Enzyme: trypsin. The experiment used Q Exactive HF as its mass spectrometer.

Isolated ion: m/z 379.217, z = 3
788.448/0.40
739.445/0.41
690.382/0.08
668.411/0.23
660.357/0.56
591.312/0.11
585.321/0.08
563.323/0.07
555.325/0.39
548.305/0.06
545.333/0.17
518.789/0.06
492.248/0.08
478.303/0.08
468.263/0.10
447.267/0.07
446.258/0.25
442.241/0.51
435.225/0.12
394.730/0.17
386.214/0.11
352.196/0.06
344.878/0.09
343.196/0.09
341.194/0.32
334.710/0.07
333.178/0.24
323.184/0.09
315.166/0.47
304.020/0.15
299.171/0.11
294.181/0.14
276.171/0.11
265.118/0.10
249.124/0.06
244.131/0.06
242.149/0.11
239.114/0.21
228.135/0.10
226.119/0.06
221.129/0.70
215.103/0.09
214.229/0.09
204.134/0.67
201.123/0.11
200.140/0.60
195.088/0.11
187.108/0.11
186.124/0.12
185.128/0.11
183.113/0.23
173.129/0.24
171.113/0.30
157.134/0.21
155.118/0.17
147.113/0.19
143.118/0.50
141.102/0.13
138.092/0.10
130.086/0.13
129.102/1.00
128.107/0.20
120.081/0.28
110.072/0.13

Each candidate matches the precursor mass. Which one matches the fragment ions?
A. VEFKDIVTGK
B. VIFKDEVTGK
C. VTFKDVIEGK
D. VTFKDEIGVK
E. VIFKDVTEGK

The answer is C, VTFKDVIEGK. Count of matched b and y ions: 3 for A, 3 for B, 13 for C, 9 for D and 4 for E.

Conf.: 99%
Peak identities:
147.113 → y1
204.134 → y2
333.178 → y3
446.258 → y4
545.333 → y5
660.357 → y6
788.448 → y7
394.730 → y7 2+
468.263 → y8 2+
518.789 → y9 2+
201.123 → b2
591.312 → b5
690.382 → b6
129.102 → y1-H2O
130.086 → y1-NH3
186.124 → y2-H2O
187.108 → y2-NH3
315.166 → y3-H2O
386.214 → y7-NH3 2+
183.113 → b2-H2O
173.129 → a2
563.323 → a5
343.196 → internal KDV
492.248 → internal TFKD
120.081 → imm. F
Probably co-isolated: NLAVALITHGK (3+), giving b2 228.135, b3 299.171, y3 341.194, y4 442.241, y5 555.325, y6 668.411, y7 739.445